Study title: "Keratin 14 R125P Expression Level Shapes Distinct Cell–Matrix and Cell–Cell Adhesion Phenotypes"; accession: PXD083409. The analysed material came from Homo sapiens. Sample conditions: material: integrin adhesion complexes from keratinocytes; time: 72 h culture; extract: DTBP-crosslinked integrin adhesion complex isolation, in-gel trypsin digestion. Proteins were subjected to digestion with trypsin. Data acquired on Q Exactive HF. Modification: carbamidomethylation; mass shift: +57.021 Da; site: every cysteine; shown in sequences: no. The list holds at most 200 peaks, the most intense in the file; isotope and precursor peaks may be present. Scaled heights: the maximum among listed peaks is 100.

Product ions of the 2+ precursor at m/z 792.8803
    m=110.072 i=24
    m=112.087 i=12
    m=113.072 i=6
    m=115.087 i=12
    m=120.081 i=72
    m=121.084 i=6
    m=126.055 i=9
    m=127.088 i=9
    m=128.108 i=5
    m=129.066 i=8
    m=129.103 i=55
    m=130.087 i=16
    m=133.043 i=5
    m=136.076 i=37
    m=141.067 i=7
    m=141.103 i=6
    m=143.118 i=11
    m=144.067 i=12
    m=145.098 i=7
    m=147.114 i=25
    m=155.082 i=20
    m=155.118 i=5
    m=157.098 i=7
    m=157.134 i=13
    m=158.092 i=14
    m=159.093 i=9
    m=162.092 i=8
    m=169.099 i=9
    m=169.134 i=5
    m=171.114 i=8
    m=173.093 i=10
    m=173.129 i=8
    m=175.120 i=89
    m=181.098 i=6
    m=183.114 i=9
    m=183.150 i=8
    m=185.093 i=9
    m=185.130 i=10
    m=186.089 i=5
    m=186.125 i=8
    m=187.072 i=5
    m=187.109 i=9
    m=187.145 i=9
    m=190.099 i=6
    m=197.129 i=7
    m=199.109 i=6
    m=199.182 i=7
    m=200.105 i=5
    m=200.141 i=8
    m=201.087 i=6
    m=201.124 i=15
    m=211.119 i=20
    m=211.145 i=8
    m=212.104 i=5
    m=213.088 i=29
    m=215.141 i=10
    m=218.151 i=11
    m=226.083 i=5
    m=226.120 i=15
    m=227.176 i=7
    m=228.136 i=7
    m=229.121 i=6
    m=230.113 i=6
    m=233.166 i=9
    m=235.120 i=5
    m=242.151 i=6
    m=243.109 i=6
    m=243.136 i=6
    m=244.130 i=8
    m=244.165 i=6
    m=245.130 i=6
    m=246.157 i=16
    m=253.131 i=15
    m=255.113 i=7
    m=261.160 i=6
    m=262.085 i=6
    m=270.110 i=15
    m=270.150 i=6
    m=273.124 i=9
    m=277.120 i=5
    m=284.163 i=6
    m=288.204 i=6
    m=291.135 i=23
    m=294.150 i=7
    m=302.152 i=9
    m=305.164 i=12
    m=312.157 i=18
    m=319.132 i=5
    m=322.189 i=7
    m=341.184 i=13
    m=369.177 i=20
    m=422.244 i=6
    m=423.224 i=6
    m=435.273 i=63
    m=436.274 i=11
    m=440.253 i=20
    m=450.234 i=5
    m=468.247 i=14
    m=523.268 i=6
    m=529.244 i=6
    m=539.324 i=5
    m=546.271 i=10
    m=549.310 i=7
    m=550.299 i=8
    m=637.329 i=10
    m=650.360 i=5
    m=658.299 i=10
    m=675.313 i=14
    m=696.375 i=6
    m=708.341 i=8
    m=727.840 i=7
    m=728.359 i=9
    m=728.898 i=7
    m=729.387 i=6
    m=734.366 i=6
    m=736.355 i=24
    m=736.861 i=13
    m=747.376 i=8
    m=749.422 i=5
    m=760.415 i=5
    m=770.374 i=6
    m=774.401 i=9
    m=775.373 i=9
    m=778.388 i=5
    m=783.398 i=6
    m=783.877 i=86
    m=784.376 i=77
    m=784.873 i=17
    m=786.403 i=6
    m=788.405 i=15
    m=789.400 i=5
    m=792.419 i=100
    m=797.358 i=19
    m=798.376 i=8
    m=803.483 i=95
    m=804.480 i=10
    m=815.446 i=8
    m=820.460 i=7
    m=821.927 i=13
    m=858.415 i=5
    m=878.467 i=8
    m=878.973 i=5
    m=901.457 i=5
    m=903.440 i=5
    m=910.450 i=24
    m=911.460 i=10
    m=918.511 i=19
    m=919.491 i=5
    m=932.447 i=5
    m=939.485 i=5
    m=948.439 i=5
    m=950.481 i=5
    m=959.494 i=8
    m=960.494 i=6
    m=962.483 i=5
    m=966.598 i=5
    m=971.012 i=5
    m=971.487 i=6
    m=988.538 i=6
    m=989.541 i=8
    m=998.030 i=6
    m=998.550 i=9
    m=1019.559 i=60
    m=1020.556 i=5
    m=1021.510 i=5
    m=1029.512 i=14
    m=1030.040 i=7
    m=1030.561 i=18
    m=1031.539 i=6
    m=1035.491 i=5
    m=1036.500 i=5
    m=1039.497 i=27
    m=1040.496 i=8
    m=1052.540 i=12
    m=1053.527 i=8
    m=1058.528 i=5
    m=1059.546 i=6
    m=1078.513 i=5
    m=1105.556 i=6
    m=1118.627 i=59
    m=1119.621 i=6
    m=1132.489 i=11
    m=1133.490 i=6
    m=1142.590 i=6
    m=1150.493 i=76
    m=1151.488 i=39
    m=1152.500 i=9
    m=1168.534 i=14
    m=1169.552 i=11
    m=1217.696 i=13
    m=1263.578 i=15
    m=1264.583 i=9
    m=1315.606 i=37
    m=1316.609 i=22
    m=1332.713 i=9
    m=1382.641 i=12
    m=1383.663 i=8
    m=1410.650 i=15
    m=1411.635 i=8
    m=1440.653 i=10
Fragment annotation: 175.120 (y1), 322.189 (y2), 435.273 (y3), 550.299 (y4), 637.329 (y5), 797.358 (y6), 910.450 (y7), 1039.497 (y8), 1168.534 (y9), 1315.606 (y10), 658.299 (y10++), 736.355 (y11++), 546.271 (b4), 675.313 (b5), 788.405 (b6), 948.439 (b7), 1150.493 (b9), 1263.578 (b10), 1410.650 (b11), 158.092 (y1-NH3), 305.164 (y2-NH3), 727.840 (y11-NH3++), 253.131 (b2-NH3), 529.244 (b4-NH3), 770.374 (b6-H2O), 1132.489 (b9-H2O), 1382.641 (a11), 783.877 (parent-H2O++), 112.087 (imm R-NH3), 120.081 (imm F), 133.043 (imm C(cam)), 121.084 (imm F M+1), 436.274 (y3 M+1), 736.861 (y11++ M+1), 784.376 (parent-H2O++ M+1), 784.873 (parent-H2O++ M+2), 911.460 (y7 M+1), 1040.496 (y8 M+1), 1133.490 (b9-H2O M+1), 1151.488 (b9 M+1), 1152.500 (b9 M+2), 1264.583 (b10 M+1), 1316.609 (y10 M+1)
ID: (ac)-ARFEELCSDLFR
Match confidence: very likely, 85%
Other contenders: nothing close
Modifications: acetylation on the N-terminus
Molecular formula: C69H105N19O22S
Calculated monoisotopic mass: 1583.7402 Da
Precursor mass error: +3.7 ppm
Share of listed intensity explained: 36%
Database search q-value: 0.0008
Observed mass: 1583.746 Da
Stretches of unproven order: none